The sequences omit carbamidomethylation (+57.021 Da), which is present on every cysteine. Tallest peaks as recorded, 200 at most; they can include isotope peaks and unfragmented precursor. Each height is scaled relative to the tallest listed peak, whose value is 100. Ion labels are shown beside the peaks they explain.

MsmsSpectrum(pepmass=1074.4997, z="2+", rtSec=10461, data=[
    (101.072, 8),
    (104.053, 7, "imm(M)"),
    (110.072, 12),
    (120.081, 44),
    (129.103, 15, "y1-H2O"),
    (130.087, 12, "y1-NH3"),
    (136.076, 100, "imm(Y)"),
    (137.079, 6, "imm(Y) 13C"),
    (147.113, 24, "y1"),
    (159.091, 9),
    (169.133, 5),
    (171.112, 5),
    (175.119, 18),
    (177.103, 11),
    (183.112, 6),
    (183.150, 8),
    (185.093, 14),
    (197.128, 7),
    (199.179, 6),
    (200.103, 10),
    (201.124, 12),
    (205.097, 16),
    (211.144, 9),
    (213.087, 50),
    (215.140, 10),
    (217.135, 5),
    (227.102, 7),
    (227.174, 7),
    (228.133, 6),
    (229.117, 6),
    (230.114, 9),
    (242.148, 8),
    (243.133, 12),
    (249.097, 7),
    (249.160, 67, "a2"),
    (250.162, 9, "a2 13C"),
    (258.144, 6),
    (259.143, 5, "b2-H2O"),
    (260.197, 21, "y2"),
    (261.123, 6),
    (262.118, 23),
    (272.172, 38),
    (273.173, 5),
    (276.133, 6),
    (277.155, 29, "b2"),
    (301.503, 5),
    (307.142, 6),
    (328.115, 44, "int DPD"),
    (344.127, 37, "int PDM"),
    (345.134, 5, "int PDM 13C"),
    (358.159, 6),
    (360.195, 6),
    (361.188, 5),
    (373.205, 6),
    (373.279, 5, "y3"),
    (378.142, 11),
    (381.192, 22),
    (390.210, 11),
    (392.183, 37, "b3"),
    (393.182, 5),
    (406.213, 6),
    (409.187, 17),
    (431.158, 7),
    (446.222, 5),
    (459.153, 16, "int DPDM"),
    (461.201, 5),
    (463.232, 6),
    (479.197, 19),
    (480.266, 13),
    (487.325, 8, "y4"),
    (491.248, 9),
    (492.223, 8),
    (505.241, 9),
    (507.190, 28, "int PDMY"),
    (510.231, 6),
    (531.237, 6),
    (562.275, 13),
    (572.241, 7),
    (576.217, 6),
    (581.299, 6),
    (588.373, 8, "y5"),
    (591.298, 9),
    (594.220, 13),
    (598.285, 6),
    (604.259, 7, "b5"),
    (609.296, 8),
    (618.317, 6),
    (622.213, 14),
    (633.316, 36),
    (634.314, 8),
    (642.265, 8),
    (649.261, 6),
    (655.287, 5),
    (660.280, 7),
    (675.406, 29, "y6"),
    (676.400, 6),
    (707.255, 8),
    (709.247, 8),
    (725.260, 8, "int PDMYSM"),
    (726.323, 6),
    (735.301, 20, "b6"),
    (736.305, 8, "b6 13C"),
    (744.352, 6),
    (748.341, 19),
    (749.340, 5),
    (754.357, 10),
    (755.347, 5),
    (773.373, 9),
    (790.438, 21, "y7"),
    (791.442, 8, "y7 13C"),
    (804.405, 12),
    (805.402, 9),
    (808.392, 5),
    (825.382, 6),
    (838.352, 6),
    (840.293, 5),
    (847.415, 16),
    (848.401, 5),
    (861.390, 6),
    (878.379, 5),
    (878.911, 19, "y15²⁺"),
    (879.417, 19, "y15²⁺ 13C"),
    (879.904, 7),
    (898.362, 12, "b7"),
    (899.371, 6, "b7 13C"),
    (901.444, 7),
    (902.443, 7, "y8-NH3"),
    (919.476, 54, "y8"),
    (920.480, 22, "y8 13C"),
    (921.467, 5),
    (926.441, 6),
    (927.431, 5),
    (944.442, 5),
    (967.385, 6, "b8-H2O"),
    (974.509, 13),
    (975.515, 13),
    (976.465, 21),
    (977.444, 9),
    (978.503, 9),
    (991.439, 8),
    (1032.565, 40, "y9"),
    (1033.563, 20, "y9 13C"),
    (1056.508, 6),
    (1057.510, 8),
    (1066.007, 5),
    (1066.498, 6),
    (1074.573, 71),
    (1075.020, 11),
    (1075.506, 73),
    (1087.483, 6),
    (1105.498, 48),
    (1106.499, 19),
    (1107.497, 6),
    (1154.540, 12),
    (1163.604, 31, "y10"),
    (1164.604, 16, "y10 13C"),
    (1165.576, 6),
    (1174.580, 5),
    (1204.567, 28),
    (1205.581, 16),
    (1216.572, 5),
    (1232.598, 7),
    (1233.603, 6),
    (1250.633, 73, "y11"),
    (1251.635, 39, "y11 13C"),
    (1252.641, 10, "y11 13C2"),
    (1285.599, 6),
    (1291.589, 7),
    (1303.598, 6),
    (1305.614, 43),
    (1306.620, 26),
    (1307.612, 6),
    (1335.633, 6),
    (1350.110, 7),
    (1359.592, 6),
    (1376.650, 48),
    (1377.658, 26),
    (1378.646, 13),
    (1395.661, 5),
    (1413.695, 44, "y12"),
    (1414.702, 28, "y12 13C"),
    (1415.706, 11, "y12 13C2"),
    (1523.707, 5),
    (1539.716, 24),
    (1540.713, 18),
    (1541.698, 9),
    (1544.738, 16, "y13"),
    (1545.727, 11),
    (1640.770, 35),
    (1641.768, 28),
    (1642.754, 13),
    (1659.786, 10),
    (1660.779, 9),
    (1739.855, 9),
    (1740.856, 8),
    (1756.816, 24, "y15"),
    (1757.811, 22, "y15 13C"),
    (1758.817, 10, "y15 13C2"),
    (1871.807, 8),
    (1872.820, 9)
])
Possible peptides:
- YLDPDMYSMIEDSTNILK	99%
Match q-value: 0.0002 | Source protein: GPN-loop GTPase 3 (GPN3, A0A8V1A3R8) | Residues: 198-215 | Protein's organism: Gallus gallus | Order not shown by the fragments: Y1-L2, P4-D5

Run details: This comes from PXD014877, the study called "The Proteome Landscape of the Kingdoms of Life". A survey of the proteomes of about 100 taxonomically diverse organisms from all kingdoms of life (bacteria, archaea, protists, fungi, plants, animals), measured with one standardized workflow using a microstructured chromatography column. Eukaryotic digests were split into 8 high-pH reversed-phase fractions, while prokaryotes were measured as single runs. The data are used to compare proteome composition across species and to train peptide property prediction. Sample details: organism: Gallus gallus; fraction: high-pH fraction 7. Protease used: trypsin. Spectra were acquired by HCD fragmentation; the instrument was Q Exactive.